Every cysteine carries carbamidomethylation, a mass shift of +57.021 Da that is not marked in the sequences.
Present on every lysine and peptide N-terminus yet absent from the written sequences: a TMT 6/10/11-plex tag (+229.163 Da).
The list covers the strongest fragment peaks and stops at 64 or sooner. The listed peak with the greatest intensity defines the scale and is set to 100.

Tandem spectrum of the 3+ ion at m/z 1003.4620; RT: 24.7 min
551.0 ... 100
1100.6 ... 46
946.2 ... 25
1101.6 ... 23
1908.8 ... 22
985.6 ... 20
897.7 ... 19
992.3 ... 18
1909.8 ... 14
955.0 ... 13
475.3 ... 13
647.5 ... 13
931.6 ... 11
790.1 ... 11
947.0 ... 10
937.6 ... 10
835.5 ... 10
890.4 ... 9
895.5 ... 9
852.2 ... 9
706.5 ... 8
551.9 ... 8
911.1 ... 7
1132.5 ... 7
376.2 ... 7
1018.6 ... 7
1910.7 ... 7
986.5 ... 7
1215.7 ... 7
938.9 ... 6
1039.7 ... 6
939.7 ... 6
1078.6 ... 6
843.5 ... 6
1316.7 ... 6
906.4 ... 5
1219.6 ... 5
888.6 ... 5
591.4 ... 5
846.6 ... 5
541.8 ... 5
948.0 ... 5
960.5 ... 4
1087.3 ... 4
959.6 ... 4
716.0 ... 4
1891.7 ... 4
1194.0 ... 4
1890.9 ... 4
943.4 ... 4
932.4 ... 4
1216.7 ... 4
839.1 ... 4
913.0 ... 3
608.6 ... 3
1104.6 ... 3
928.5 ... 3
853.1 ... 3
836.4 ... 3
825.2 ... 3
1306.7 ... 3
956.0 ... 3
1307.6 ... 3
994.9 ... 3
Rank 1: NGGTNEESNSSGNTNTDPPAEDSQK (confidence 0.99)
PTMs: only the fixed ones
Calculated mass: 3007.3645 Da
Backbone bonds with an ion: 14 of 24
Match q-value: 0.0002
From protein: Trimethylguanosine synthase (TGS1, Q96RS0)
Location: 367-391
Taxon: Homo sapiens
Precursor neutral mass: 3007.364 Da
Stretches of unproven order: N1-E7, G12-T14, S23-Q24
Peak identities: y(1) (376.2) | y(3) (591.4) | y(4) (706.5) | y(5) (835.5) | y(6) (906.4) | y(8) (1100.6) | y(8)²⁺ (551.0) | y(9) (1215.7) | y(9)²⁺ (608.6) | y(10) (1316.7) | y(11)²⁺ (716.0) | y(14)²⁺ (852.2) | y(15)²⁺ (895.5) | y(16)²⁺ (938.9) | y(18)²⁺ (1039.7) | b(7) (931.6) | b(8) (1018.6) | b(9) (1132.5) | b(10) (1219.6) | b(11) (1306.7) | b(14)²⁺ (790.1) | b(16)²⁺ (897.7) | b(17) (1908.8) | b(17)²⁺ (955.0) | y(7)-H2O (985.6) | b(17)-H2O (1890.9) | b(17)-H2O²⁺ (946.2) | b(20)-H2O²⁺ (1078.6) | y(5) M+1 (836.4) | b(7) M+1 (932.4) | y(8) M+1 (1101.6) | y(9) M+1 (1216.7) | b(11) M+1 (1307.6) | b(17)-H2O M+1 (1891.7) | b(17) M+1 (1909.8)

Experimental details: This one is from Homo sapiens. Protease used: trypsin. Spectra from Orbitrap Fusion Lumos, fragmentation method CID. Fragment m/z values are accurate only to about 0.5.